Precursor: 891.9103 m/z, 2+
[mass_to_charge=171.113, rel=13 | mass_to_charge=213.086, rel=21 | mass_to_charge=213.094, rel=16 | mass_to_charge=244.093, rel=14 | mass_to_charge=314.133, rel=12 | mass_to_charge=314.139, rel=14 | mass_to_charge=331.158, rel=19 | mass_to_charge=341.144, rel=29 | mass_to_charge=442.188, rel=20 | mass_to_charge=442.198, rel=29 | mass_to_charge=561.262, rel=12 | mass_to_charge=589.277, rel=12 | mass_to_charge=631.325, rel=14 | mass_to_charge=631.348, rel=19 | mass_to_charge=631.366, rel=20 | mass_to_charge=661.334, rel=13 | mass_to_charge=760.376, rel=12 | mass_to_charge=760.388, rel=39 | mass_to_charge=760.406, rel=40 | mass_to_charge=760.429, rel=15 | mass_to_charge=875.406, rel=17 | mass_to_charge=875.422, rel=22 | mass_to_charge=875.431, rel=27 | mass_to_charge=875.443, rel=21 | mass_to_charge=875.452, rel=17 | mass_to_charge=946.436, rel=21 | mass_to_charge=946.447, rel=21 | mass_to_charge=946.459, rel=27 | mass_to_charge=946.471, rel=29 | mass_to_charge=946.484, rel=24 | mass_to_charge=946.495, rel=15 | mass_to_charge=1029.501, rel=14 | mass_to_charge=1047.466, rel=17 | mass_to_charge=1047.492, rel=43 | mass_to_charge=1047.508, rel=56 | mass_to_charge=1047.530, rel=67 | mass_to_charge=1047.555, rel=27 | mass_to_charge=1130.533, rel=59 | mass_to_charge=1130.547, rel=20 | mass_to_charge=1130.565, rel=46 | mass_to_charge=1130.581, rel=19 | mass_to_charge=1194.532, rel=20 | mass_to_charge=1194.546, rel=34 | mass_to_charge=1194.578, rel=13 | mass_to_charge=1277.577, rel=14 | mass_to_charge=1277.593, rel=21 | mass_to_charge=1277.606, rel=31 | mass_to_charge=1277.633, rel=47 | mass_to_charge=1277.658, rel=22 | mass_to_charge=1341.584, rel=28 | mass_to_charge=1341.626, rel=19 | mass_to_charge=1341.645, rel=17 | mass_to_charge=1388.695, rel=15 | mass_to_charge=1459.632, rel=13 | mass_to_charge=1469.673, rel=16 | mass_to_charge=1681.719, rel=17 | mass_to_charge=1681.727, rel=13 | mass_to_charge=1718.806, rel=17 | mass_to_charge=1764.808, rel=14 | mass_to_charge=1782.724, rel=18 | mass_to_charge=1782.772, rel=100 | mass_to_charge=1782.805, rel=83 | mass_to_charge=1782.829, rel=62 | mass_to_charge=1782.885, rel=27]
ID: TPDQFM[+15.9949]TADETRNLQ
Posterior probability: 99%
Mods: oxidation on M6 | Formula: C73H115N21O29S | Theoretical neutral mass: 1781.7890 Da | Mass error: +9.5 ppm | Intensity explained: 29% | Bonds covered: 9 of 14 | Protein: CD44 antigen (CD44, P16070) | Measured neutral mass: 1781.806 Da | Order taken from the database: P2-D3, T11-Q15
Peak labels: 171.113 a2, 314.133 b3, 442.198 b4, 561.262 a5, 589.277 b5, 631.348 y5, 760.388 y6, 875.422 y7, 946.459 y8, 1029.501 y9-H2O, 1047.508 y9, 1130.547 y10-CH4SO, 1194.546 y10, 1277.606 y11-CH4SO, 1341.626 y11, 1459.632 b13-CH4SO, 1469.673 y12, 1681.727 y14, 1782.805 precursor

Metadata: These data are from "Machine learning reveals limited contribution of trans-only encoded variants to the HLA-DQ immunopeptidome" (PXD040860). Sample from Homo sapiens. Sample conditions: run type: fraction series; strain: IHW09072; material: HLA-homozygous B lymphoblastoid cells; medium: RPMI with 15% fetal bovine serum and sodium pyruvate; extract: HLA-DQ-bound peptides (SPVL3 antibody affinity eluate); fraction: RP-HPLC fraction 20. Sample preparation did not include digestion with a protease. Analysis was carried out on TripleTOF 5600.